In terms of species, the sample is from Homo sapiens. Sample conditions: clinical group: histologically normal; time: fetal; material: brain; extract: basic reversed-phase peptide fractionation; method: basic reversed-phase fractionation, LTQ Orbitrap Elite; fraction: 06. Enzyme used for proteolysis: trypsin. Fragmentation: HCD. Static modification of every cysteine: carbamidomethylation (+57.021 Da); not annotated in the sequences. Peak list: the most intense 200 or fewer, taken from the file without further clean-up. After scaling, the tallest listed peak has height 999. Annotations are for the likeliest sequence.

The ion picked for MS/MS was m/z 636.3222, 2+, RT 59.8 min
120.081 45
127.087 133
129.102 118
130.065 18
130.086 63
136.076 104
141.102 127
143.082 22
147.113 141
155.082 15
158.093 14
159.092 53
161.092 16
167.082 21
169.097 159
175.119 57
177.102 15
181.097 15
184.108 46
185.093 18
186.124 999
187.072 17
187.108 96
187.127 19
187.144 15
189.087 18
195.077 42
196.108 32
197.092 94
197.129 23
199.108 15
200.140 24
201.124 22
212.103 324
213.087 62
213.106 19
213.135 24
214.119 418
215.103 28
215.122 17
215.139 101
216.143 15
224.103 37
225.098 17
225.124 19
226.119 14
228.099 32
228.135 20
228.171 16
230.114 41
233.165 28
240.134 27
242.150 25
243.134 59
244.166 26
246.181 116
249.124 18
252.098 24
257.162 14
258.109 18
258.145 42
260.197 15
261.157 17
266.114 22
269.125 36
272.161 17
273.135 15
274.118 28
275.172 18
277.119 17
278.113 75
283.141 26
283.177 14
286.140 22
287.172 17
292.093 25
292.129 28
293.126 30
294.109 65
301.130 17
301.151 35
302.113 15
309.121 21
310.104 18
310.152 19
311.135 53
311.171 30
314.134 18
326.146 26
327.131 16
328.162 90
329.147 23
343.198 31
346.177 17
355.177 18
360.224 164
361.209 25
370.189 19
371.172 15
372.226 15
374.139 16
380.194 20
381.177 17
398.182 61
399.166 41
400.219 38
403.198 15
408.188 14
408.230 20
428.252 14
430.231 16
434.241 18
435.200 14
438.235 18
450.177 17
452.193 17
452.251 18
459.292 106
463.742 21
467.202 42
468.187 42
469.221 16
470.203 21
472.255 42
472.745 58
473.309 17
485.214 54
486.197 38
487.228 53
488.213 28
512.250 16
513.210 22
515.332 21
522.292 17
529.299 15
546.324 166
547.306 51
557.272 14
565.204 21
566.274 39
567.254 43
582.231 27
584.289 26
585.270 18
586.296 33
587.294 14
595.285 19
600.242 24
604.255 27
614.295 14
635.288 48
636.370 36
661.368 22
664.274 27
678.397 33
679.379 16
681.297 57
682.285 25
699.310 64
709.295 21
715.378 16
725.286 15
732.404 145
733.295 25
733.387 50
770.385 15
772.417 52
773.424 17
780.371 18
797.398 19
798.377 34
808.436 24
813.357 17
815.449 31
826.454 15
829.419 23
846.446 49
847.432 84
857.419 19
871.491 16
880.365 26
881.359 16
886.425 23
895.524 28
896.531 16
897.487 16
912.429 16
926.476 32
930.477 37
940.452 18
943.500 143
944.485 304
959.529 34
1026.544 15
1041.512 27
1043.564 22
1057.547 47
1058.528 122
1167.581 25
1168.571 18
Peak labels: 147.113 = y1, 246.181 = y2, 360.224 = y3, 459.292 = y4, 546.324 = y5, 732.404 = y6, 847.432 = y7, 944.485 = y8, 472.745 = y8^2, 1058.528 = y9, 214.119 = b2, 328.162 = b3, 813.357 = b7, 912.429 = b8, 129.102 = y1-18, 130.086 = y1-17, 228.171 = y2-18, 343.198 = y3-17, 529.299 = y5-17, 715.378 = y6-17, 829.419 = y7-18, 926.476 = y8-18, 463.742 = y8-18^2, 196.108 = b2-18, 197.092 = b2-17, 310.152 = b3-18, 311.135 = b3-17, 408.188 = b4-17, 709.295 = b6-17, 186.124 = a2, 169.097 = int. SV-18, 184.108 = int. NP-28, 185.093 = int. PN[+0.9840]-28, 187.108 = int. SV, 212.103 = int. NP, 213.087 = int. PN[+0.9840], 274.118 = int. WS, 283.141 = int. SVN-18, 301.151 = int. SVN, 302.113 = int. N[+0.9840]W, 311.171 = int. VNP, 327.131 = int. NPN[+0.9840], 399.166 = int. PN[+0.9840]W, 400.219 = int. SVNV, 486.197 = int. PN[+0.9840]WS, 487.228 = int. WSVN, 488.213 = int. N[+0.9840]WSV, 513.210 = int. NPN[+0.9840]W, 585.270 = int. PN[+0.9840]WSV, 699.310 = int. PN[+0.9840]WSVN, 159.092 = imm W, 187.127 = a2 iso1, 213.106 = int. NP iso1, 215.122 = b2 iso1
Possible sequences:
  NVNPN[+0.9840]WSVNVK [fairly confident]
  NVN[+0.9840]PNWSVNVK [doubtful]
Precursor error: -0.6 ppm | Intensity explained: 53% | Cleavages seen: 9 of 10 | Order not fixed by the main ion series: N1-V2